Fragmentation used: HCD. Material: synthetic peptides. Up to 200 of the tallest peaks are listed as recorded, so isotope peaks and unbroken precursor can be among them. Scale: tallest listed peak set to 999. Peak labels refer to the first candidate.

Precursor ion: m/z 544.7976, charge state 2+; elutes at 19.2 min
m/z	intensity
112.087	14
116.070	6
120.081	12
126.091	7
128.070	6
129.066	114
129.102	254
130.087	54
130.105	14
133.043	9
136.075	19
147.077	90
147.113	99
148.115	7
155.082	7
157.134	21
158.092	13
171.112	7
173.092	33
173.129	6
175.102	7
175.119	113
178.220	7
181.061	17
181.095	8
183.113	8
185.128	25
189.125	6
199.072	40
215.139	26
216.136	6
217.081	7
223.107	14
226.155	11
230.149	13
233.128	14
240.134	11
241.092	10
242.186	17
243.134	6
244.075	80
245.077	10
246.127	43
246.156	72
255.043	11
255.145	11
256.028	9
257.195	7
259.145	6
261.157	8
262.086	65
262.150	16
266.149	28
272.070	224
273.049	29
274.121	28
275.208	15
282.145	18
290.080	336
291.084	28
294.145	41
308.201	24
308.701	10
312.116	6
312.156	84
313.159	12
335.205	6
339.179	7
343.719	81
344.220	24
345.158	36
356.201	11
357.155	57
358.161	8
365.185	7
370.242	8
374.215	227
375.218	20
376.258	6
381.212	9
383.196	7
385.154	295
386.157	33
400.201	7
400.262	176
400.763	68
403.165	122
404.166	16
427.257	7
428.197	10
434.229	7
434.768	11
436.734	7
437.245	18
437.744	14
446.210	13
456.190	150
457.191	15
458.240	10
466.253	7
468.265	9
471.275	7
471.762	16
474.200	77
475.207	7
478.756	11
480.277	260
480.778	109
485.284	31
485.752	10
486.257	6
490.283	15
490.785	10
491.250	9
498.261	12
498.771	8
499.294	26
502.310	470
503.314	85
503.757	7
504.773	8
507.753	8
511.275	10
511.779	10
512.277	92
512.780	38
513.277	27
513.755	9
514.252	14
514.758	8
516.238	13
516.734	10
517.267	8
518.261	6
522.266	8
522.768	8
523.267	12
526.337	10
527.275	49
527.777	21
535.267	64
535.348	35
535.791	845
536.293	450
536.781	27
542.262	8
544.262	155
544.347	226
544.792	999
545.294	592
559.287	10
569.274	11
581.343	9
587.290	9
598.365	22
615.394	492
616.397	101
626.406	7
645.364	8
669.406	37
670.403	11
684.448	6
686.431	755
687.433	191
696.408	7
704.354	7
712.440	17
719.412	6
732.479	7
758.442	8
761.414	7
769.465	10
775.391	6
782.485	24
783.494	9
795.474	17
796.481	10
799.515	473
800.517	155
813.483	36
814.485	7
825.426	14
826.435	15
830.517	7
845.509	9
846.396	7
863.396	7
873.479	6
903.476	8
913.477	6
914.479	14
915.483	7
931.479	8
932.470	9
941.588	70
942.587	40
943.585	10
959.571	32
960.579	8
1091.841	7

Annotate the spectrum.
112.087 -> Imm-R-NH3, 133.043 -> Imm-C(cam), 157.134 -> internal-LA-CO, 158.092 -> y(1)-NH3, 175.119 -> y(1), 185.128 -> internal-LA, 242.186 -> internal-LK, 246.127 -> internal-C[Carbamidomethyl]L-CO, 246.156 -> y(2), 262.086 -> a(2), 272.070 -> b(2)-H2O, 274.121 -> internal-C[Carbamidomethyl]L, 290.080 -> b(2), 291.084 -> b(2) 13C, 308.201 -> y(5)++, 308.701 -> y(5)++ 13C, 335.205 -> y(6)-NH3++, 343.719 -> y(6)++, 344.220 -> y(6)++ 13C, 345.158 -> internal-C[Carbamidomethyl]LA, 370.242 -> internal-LKQ, 374.215 -> y(3), 375.218 -> y(3) 13C, 385.154 -> b(3)-H2O, 386.157 -> b(3)-H2O 13C, 400.262 -> y(7)++, 400.763 -> y(7)++ 13C, 403.165 -> b(3), 404.166 -> b(3) 13C, 446.210 -> a(4), 456.190 -> b(4)-H2O, 457.191 -> b(4)-H2O 13C, 458.240 -> internal-C[Carbamidomethyl]LAL, 471.762 -> y(8)-NH3++, 474.200 -> b(4), 475.207 -> b(4) 13C, 480.277 -> y(8)++, 480.778 -> y(8)++ 13C, 485.284 -> y(4)-NH3, 502.310 -> y(4), 503.314 -> y(4) 13C, 535.791 -> prec-H2O++, 536.293 -> prec-H2O++ 13C, 559.287 -> a(5), 569.274 -> b(5)-H2O, 587.290 -> b(5), 598.365 -> y(5)-NH3, 615.394 -> y(5), 616.397 -> y(5) 13C, 669.406 -> y(6)-NH3, 670.403 -> y(6)-NH3 13C, 686.431 -> y(6), 687.433 -> y(6) 13C, 782.485 -> y(7)-NH3, 783.494 -> y(7)-NH3 13C, 799.515 -> y(7), 800.517 -> y(7) 13C, 825.426 -> b(7)-H2O, 914.479 -> b(8), 915.483 -> b(8) 13C

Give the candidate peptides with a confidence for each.
EC[Carbamidomethyl]LALKQAR [99%]

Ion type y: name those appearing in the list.
y1, y2, y3, y4, y5, y6, y7 and y8.

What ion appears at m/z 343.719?
The ion y(6)++ gives the peak at m/z 343.719; it corresponds to the last 6 residues (ALKQAR), charge 2+.